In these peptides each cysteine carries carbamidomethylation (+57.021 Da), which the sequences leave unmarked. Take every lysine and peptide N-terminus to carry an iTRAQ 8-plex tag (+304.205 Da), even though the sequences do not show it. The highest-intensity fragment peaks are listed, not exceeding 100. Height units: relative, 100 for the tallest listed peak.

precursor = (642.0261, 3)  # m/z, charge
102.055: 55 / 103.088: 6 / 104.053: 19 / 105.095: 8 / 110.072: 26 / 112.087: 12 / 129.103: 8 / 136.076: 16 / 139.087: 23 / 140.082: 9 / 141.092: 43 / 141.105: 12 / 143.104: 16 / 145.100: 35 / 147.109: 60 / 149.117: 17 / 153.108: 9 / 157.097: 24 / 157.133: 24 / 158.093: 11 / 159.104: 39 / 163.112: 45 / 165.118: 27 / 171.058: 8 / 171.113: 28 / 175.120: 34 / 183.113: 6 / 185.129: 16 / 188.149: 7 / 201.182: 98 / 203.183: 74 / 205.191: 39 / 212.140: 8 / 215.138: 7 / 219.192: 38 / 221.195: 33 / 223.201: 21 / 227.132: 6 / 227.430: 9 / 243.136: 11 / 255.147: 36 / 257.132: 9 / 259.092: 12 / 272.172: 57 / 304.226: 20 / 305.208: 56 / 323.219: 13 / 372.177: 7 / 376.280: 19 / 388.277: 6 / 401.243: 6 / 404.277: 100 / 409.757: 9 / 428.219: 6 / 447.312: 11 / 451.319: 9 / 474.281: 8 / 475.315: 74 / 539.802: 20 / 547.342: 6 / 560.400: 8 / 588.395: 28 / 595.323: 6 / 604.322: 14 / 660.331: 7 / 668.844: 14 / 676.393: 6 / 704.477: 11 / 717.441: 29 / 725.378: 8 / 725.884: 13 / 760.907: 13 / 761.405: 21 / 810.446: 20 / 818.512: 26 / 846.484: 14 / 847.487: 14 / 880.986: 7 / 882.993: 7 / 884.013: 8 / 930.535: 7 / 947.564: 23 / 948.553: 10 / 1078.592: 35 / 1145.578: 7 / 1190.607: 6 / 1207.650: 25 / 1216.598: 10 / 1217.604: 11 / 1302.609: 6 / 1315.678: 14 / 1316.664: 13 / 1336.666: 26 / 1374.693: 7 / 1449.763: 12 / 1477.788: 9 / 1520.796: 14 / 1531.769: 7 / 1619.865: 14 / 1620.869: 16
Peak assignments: y(1) = 175.120 | y(2) = 272.172 | y(3) = 704.477 | y(4) = 818.512 | y(4)++ = 409.757 | y(5) = 947.564 | y(5)++ = 474.281 | y(6) = 1078.592 | y(6)++ = 539.802 | y(7) = 1207.650 | y(7)++ = 604.322 | y(8) = 1336.666 | y(8)++ = 668.844 | y(9) = 1449.763 | y(9)++ = 725.378 | y(10) = 1520.796 | y(10)++ = 760.907 | b(1) = 404.277 | b(2) = 475.315 | b(3) = 588.395 | b(4) = 717.441 | b(5) = 846.484 | y(1)-NH3 = 158.093 | y(2)-NH3 = 255.147 | y(4)-NH3++ = 401.243 | y(5)-NH3 = 930.535 | y(7)-NH3 = 1190.607 | y(7)-H2O++ = 595.323 | y(8)-NH3++ = 660.331 | a(1) = 376.280 | a(3) = 560.400 | LEE internal = 372.177 | ENK internal = 676.393 | immonium E = 102.055 | immonium M = 104.053 | immonium R-NH3 = 112.087 | y(9)++ M+1 = 725.884 | y(10)++ M+1 = 761.405 | b(5) M+1 = 847.487
Call: VALEEMENKPR
Confidence: 0.99

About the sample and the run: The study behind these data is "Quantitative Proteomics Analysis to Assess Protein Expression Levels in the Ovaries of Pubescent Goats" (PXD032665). Species of origin: Capra hircus. Recorded for this sample: strain: Anhui white goat; material: ovary; itraq mix: prepubertal and pubertal ovaries. Proteolysis was carried out with trypsin. The measurements were made on Q Exactive HF.